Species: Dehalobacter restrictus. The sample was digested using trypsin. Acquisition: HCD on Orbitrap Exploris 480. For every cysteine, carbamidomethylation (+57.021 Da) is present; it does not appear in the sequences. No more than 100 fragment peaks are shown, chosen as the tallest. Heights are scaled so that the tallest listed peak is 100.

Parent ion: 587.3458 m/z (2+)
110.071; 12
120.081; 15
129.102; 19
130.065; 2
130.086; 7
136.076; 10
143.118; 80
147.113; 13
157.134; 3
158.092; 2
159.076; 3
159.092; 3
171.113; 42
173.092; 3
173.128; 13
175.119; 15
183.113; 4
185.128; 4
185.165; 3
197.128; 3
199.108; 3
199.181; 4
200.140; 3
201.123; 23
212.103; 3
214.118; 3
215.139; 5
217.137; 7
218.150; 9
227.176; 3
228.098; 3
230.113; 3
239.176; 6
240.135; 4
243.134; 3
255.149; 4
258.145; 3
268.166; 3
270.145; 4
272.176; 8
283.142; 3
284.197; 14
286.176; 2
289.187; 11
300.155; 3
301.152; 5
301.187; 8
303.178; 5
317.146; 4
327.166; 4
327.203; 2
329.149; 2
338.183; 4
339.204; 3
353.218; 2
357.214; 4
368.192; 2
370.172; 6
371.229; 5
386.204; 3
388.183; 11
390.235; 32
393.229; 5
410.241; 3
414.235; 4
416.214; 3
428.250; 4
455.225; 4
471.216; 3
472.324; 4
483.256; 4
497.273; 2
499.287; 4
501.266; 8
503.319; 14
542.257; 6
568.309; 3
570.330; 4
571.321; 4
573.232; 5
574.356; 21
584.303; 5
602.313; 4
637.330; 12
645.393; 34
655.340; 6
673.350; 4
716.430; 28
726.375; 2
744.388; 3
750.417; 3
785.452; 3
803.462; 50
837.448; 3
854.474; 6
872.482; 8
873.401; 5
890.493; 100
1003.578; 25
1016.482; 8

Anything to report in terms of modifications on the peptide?
Negative.

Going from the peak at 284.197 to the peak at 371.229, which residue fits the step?
Observed difference: 87.032. Matching residue: serine (S). Residue mass: 87.032.

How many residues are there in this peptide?
13 residues.

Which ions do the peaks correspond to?
147.113 (y1 +K); 218.150 (y2 +A); 289.187 (y3 +A); 390.235 (y4 +T); 503.319 (y5 +I); 574.356 (y6 +A); 645.393 (y7 +A); 716.430 (y8 +A); 803.462 (y9 +S); 890.493 (y10 +S); 1003.578 (y11 +I); 171.113 (b2 +GI); 284.197 (b3 +I); 371.229 (b4 +S); 129.102 (y1-H2O); 130.086 (y1-NH3); 200.140 (y2-H2O); 201.123 (y2-NH3); 785.452 (y9-H2O); 393.229 (y9-H2O^2); 872.482 (y10-H2O); 353.218 (b4-H2O); 143.118 (a2); 157.134 (internal-AI-CO); 159.076 (internal-SA); 173.092 (internal-TA); 185.128 (internal-AI); 197.128 (internal-IT-H2O); 199.181 (internal-II-CO); 212.103 (internal-SAA-H2O); 214.118 (internal-AAA); 215.139 (internal-IT); 227.176 (internal-II); 230.113 (internal-SAA); 268.166 (internal-AIT-H2O); 286.176 (internal-AIT); 301.152 (internal-SAAA); 317.146 (internal-SSAA); 327.203 (internal-AAAI); 357.214 (internal-AAIT)

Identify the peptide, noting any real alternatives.
GIISSAAAITAAK (99%)

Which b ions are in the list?
b2, b3 and b4.

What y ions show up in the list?
y1, y2, y3, y4, y5, y6, y7, y8, y9, y10 and y11.